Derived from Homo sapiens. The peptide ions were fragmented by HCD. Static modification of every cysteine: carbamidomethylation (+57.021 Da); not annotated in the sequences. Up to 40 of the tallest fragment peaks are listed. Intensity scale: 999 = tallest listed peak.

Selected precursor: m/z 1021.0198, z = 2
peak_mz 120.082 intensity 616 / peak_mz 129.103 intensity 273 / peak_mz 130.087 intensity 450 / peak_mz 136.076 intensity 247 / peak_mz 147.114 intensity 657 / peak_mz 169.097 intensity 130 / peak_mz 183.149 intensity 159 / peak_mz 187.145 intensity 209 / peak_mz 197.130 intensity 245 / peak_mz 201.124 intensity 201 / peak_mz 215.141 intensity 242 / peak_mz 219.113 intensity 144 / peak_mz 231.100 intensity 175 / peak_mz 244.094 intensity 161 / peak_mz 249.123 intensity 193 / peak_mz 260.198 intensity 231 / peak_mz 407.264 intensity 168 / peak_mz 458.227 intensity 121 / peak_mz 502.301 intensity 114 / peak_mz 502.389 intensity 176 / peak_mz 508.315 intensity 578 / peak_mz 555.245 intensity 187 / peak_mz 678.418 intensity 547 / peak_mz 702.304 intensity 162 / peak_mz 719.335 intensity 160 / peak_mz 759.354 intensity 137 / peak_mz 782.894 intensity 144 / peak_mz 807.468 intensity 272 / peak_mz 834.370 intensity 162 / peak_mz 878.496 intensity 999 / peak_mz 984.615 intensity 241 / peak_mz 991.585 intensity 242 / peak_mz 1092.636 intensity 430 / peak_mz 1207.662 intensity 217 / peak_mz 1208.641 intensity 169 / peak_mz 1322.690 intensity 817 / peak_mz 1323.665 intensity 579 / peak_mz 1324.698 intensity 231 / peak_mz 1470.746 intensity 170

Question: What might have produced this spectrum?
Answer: LTENNFDDTIAEGITFIK, probability 0.99

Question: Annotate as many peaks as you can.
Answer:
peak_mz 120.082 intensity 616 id imm. F / peak_mz 129.103 intensity 273 id y1-H2O / peak_mz 130.087 intensity 450 id y1-NH3 / peak_mz 136.076 intensity 247 id unassigned / peak_mz 147.114 intensity 657 id y1 / peak_mz 169.097 intensity 130 id unassigned / peak_mz 183.149 intensity 159 id unassigned / peak_mz 187.145 intensity 209 id a2 / peak_mz 197.130 intensity 245 id b2-H2O / peak_mz 201.124 intensity 201 id unassigned / peak_mz 215.141 intensity 242 id b2 / peak_mz 219.113 intensity 144 id unassigned / peak_mz 231.100 intensity 175 id internal-TE / peak_mz 244.094 intensity 161 id internal-EN / peak_mz 249.123 intensity 193 id internal-TF / peak_mz 260.198 intensity 231 id y2 / peak_mz 407.264 intensity 168 id y3 / peak_mz 458.227 intensity 121 id b4 / peak_mz 502.301 intensity 114 id unassigned / peak_mz 502.389 intensity 176 id unassigned / peak_mz 508.315 intensity 578 id y4 / peak_mz 555.245 intensity 187 id b5-NH3 / peak_mz 678.418 intensity 547 id y6 / peak_mz 702.304 intensity 162 id b6-NH3 / peak_mz 719.335 intensity 160 id b6 / peak_mz 759.354 intensity 137 id unassigned / peak_mz 782.894 intensity 144 id unassigned / peak_mz 807.468 intensity 272 id y7 / peak_mz 834.370 intensity 162 id b7 / peak_mz 878.496 intensity 999 id y8 / peak_mz 984.615 intensity 241 id unassigned / peak_mz 991.585 intensity 242 id y9 / peak_mz 1092.636 intensity 430 id y10 / peak_mz 1207.662 intensity 217 id y11 / peak_mz 1208.641 intensity 169 id unassigned / peak_mz 1322.690 intensity 817 id y12 / peak_mz 1323.665 intensity 579 id unassigned / peak_mz 1324.698 intensity 231 id unassigned / peak_mz 1470.746 intensity 170 id unassigned

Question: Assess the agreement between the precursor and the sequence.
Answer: A theoretical m/z of 1021.0099 puts the error at +9.7 ppm.

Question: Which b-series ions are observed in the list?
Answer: b2, b4, b6 and b7.